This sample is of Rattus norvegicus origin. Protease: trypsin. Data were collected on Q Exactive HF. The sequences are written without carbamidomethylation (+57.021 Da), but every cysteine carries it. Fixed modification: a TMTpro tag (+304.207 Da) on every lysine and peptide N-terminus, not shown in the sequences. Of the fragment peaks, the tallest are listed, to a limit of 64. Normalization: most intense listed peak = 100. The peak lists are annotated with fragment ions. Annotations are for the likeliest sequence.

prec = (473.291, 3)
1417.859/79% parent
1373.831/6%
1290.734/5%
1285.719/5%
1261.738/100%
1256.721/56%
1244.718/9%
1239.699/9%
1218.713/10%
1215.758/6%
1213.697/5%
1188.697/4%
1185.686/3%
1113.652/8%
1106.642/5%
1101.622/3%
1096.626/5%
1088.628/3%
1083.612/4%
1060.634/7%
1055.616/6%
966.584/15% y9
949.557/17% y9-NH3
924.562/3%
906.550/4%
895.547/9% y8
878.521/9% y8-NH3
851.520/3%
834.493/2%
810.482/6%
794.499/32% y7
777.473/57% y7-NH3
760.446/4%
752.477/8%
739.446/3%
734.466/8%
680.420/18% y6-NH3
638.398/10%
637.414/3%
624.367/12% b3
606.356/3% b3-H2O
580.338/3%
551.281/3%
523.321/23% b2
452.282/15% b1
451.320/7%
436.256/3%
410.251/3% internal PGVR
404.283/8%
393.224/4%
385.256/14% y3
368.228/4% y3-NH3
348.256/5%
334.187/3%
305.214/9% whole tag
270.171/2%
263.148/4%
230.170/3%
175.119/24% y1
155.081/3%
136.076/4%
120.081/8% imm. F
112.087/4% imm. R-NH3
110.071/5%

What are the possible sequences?
1) FATPGVRPLR | 0.99

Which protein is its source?
Calsyntenin-3 (Clstn3, Q8R553), residues 602 to 611.

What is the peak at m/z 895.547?
That peak, m/z 895.547, is y8: the last 8 residues (TPGVRPLR), charge 1+.